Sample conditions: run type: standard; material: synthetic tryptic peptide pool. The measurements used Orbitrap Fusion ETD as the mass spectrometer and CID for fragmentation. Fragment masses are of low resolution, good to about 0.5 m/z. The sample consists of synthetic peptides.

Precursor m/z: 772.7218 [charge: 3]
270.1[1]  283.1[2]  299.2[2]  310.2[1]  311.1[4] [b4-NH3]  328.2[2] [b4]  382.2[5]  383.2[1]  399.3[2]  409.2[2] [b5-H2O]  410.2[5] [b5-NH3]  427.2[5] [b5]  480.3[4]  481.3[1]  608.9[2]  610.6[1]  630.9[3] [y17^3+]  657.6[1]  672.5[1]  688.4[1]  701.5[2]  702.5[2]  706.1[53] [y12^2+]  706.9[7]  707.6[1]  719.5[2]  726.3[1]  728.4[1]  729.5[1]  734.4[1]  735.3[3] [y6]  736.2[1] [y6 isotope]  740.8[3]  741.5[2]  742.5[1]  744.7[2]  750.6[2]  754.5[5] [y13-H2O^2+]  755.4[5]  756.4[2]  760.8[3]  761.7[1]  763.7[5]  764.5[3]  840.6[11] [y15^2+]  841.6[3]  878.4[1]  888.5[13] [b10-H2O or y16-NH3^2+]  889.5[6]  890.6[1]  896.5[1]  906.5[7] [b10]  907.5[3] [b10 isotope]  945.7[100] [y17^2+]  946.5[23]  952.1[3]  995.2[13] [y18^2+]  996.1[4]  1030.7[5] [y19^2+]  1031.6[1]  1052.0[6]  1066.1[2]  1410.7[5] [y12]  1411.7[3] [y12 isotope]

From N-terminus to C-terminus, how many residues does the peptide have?
22 residues long.

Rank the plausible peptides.
QGAAVPLPGDPPHALC[+57.0215]PAYQEK - 99%

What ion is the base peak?
For m/z 945.7, the assignment is y17^2+: the last 17 residues (PLPGDPPHALCPAYQEK), charge 2+.

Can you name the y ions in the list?
y6, y12, y15, y17, y18 and y19.